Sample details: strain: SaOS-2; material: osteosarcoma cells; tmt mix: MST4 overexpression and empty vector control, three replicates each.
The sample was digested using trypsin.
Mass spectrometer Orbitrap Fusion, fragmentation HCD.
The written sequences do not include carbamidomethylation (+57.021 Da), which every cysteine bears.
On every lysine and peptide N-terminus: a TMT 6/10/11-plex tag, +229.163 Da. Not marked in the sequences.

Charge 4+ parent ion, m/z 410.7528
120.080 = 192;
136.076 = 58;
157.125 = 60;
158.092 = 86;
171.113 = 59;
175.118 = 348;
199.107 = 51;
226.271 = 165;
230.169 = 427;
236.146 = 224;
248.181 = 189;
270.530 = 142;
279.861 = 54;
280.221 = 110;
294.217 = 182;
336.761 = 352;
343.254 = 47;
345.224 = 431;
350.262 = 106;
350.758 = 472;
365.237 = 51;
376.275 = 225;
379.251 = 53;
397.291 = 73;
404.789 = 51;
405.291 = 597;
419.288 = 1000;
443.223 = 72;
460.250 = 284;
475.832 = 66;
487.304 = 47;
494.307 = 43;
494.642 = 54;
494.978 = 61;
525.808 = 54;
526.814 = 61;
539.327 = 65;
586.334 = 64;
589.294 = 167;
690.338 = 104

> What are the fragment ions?
175.118 y1 +R
345.224 y3 +GI
460.250 y4 +N[Deamidated]
589.294 y5 +E
690.338 y6 +T
294.217 b1++ +K
350.758 b2++ +I
419.288 b3++ +H
279.861 b3+++
475.832 b4++ +L
158.092 y1-NH3
443.223 y4-NH3
171.113 GI internal
230.169 intact tag

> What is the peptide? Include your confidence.
KIHLTEN[Deamidated]GIR
Conf.: 99%
Alternative assignments: none in contention